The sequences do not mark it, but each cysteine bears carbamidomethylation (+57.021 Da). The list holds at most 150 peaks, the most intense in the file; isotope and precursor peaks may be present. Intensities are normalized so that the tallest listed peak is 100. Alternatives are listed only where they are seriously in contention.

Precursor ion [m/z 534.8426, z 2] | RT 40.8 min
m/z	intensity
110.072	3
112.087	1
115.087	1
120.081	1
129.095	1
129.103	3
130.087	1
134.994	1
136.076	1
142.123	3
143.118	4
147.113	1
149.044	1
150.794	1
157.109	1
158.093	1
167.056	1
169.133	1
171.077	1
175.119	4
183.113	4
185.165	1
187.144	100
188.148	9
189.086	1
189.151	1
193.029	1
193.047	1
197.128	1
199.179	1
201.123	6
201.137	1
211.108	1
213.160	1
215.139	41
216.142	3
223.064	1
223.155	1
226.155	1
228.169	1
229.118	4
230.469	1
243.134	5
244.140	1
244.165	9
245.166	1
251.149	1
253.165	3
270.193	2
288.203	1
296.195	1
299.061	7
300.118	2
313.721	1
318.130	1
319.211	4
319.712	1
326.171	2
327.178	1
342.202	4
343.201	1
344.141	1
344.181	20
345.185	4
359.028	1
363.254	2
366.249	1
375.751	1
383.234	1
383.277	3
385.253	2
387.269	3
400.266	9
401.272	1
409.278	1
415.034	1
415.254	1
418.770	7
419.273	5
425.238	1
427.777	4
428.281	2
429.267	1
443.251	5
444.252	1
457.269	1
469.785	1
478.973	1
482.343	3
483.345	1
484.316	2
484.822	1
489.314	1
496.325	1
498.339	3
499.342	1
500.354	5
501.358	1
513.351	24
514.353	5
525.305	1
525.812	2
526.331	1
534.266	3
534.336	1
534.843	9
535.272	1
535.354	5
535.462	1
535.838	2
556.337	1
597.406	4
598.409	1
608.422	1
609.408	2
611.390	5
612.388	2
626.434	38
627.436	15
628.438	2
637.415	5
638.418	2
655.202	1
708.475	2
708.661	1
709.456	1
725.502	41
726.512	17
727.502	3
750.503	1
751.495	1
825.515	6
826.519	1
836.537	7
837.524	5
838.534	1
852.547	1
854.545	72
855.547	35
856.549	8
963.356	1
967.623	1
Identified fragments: y1 147.113 | y2 244.165 | y3 400.266 | y4 513.351 | y5 626.434 | y5^2+ 313.721 | y6 725.502 | y6^2+ 363.254 | y7 854.545 | y7^2+ 427.777 | y8 967.623 | y8^2+ 484.316 | b2 215.139 | b3 344.181 | b4 443.251 | b5 556.337 | b7 825.515 | y1-H2O 129.103 | y1-NH3 130.087 | y2-H2O 226.155 | y4-NH3 496.325 | y5-NH3 609.408 | y6-NH3 708.475 | y7-H2O 836.537 | y7-NH3 837.524 | y7-H2O^2+ 418.770 | b2-H2O 197.128 | b3-H2O 326.171 | b4-H2O 425.238 | a2 187.144 | a4 415.254 | precursor-NH3^2+ 526.331 | precursor^2+ 534.843 | VI-CO internal 185.165 | EV-CO internal 201.123 | EV-H2O internal 211.108 | VI internal 213.160 | EV internal 229.118 | LE internal 243.134 | LR internal 270.193 | LEV internal 342.202 | ILR internal 383.277 | VILR internal 482.343 | R-NH3 immonium 112.087 | a2 M+1 188.148 | a2 M+2 189.151 | b2 M+1 216.142 | LE internal M+1 244.140 | b3-H2O M+1 327.178 | b3 M+1 345.185 | y3 M+1 401.272 | y7-H2O^2+ M+1 419.273 | y7^2+ M+1 428.281 | b4 M+1 444.252 | VILR internal M+1 483.345 | y8^2+ M+1 484.822 | y4 M+1 514.353 | y5 M+1 627.436 | y5 M+2 628.438 | b7 M+1 826.519 | y7-NH3 M+1 838.534 | y7 M+1 855.547 | y7 M+2 856.549
Putative peptide: TLEVILRPK (firm, 99%)
Modified residues: none
Chemical formula: C49H89N13O13
Mass error: +0.3 ppm
Intensity explained: 81%
Protein: Exosome complex component RRP46 (EXOSC5, Q9NQT4)
Protein's organism: Homo sapiens
Precursor neutral mass: 1067.671 Da

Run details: The biological source of the sample is Homo sapiens. Peptide fragmentation: HCD.